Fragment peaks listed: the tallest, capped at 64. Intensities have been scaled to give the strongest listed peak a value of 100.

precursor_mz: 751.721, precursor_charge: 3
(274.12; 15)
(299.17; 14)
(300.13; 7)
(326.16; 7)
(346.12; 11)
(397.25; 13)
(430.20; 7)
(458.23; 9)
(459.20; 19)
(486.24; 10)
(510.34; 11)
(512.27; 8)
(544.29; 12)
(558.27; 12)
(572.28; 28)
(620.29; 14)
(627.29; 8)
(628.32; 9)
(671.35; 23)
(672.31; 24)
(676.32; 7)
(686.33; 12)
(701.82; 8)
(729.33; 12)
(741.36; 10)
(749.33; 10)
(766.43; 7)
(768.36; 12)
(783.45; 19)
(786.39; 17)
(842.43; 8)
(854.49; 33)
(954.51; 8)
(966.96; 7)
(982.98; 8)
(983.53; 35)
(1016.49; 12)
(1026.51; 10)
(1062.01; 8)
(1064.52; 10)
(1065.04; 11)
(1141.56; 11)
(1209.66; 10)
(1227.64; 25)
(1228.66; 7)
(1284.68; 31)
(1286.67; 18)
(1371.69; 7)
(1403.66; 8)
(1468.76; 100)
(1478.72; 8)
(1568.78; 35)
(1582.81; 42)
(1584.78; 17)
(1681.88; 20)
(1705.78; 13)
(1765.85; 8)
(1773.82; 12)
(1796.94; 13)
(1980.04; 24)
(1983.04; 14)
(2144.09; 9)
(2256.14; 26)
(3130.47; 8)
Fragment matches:
| m/z | ion |
|---|---|
| 397.25 | y(3) |
| 510.34 | y(4) |
| 783.45 | y(6) |
| 854.49 | y(7) |
| 983.53 | y(8) |
| 1227.64 | y(10) |
| 1284.68 | y(11) |
| 1371.69 | y(12) |
| 1468.76 | y(13) |
| 1582.81 | y(14) |
| 1681.88 | y(15) |
| 1980.04 | y(18) |
| 274.12 | b(2) |
| 459.20 | b(4) |
| 572.28 | b(5) |
| 671.35 | b(6) |
| 1026.51 | b(10) |
| 766.43 | y(6)-NH3 |
| 1209.66 | y(10)-H2O |
| 1062.01 | y(19)-NH3²⁺ |
| 768.36 | b(7)-NH3 |
| 544.29 | a(5) |
| 299.17 | int. GQL |
| 346.12 | int. C[Carbamidomethyl]GQ |
What it could be: {"LC[Carbamidomethyl]GQLVNPSGPFEAC[Carbamidomethyl]LLHLK": "99%"}
Mods: carbamidomethylation on C2 and carbamidomethylation on C15
Molecular formula: C100H161N27O28S2
Monoisotopic mass: 2252.1446 Da
Matched intensity: 53%
Cleavages seen: 13 of 19
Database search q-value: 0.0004
Observed mass: 2252.141 Da
Residues the ladder does not order: L1-C2, G3-Q4, P11-F12, C15-L16, H18-K20

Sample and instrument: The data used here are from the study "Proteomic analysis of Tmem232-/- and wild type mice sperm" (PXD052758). Sample origin: Mus musculus. Protein digestion was performed with trypsin. Source instrument: timsTOF Pro. Processing: isotope clusters collapsed and converted to charge 1; other peaks left as measured.